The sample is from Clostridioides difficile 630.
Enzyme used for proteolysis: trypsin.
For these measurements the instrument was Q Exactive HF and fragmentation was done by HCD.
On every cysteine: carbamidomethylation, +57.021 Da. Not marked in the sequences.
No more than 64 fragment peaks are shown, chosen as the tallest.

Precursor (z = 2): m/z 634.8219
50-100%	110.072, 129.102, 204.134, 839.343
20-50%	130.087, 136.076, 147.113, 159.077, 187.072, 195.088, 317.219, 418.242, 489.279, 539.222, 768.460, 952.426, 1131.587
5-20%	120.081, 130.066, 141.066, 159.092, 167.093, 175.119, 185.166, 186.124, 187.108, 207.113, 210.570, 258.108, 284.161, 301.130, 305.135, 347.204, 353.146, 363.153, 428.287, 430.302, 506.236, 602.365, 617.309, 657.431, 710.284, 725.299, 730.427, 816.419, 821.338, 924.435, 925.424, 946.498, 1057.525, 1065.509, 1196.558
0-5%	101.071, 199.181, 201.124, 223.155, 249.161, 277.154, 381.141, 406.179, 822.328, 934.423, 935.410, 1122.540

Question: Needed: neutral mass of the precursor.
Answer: Result 1267.629 Da; calc: (m/z − 1.00728) × 2.

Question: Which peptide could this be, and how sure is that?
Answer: HGQTDWNILGK
Est. probability: 0.99

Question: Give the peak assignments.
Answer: imm(Q) 101.071 | imm(H) 110.072 | y1-H2O 129.102 | y1-NH3 130.087 | y1 147.113 | imm(W) 159.092 | a2 167.093 | y2-H2O 186.124 | y2-NH3 187.108 | b2 195.088 | y2 204.134 | WN internal 301.130 | b3-H2O 305.135 | y3 317.219 | b6^2+ 363.153 | b4-H2O 406.179 | y4 430.302 | b5 539.222 | b6 725.299 | y6 730.427 | b7-H2O 821.338 | b7-NH3 822.328 | b7 839.343 | a8 924.435 | b8-H2O 934.423 | b8-NH3 935.410 | y8 946.498 | b8 952.426 | y9-NH3 1057.525 | b9 1065.509 | b10 1122.540 | y10 1131.587

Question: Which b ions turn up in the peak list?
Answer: b2, b5, b6, b7, b8, b9 and b10.

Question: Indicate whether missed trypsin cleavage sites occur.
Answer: No, none.

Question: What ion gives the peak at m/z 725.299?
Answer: The ion b6 gives the peak at m/z 725.299; it corresponds to the first 6 residues (HGQTDW), charge 1+.

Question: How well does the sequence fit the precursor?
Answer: The m/z should be 634.8227 in theory, so the error is -1.3 ppm.